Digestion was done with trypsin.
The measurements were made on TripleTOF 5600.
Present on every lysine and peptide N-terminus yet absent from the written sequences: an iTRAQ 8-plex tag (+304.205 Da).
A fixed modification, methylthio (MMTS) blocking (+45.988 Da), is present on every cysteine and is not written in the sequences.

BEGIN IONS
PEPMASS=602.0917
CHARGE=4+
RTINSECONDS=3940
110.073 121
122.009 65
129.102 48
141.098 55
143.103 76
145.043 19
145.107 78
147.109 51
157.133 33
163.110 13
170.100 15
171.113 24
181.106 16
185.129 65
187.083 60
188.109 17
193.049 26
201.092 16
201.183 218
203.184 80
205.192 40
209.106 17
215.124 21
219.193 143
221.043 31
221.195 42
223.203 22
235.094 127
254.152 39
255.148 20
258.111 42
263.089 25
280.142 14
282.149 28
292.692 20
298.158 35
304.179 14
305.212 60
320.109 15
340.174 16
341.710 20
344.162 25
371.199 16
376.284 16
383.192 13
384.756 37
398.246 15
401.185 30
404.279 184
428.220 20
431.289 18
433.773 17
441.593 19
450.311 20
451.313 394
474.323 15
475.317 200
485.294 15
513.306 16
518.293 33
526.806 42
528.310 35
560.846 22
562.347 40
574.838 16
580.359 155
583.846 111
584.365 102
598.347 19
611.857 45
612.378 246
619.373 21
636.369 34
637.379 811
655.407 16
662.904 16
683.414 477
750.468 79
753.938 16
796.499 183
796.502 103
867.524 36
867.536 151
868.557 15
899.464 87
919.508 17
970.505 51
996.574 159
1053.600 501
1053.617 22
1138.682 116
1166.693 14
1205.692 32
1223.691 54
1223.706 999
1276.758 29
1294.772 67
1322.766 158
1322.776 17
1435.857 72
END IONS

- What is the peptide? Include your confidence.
  - VAHALAEGLGVIACIGEK, 99%

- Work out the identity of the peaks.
  * 110.073 = imm H
* 157.133 = AL-CO internal
* 171.113 = GL internal
* 185.129 = AL internal
* 221.043 = AC internal
* 235.094 = CI-CO internal
* 258.111 = AEG internal
* 263.089 = CI internal
* 280.142 = AHA internal
* 305.212 = tag ion
* 320.109 = CIG internal
* 376.284 = a1
* 404.279 = b1
* 475.317 = b2
* 518.293 = b8-H2O++
* 562.347 = y2-H2O
* 574.838 = b9-H2O++
* 580.359 = y2
* 583.846 = b9++
* 612.378 = b3
* 619.373 = y3-H2O
* 637.379 = y3
* 683.414 = b4
* 750.468 = y4
* 796.499 = b5
* 867.536 = b6
* 899.464 = y5
* 970.505 = y6
* 996.574 = b7
* 1053.600 = b8
* 1138.682 = a9
* 1166.693 = b9
* 1205.692 = b10-H2O
* 1223.706 = b10
* 1294.772 = a11
* 1322.776 = b11
* 1435.857 = b12

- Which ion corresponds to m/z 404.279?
  It is b1 at m/z 404.279: the first residue (V), charge 1+.

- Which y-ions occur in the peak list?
  y2, y3, y4, y5 and y6.

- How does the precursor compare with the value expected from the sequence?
  Calculation gives m/z 602.0931, hence an error of -2.3 ppm.

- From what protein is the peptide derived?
  Triosephosphate isomerase (TPI1, P60174), residues 114 to 131.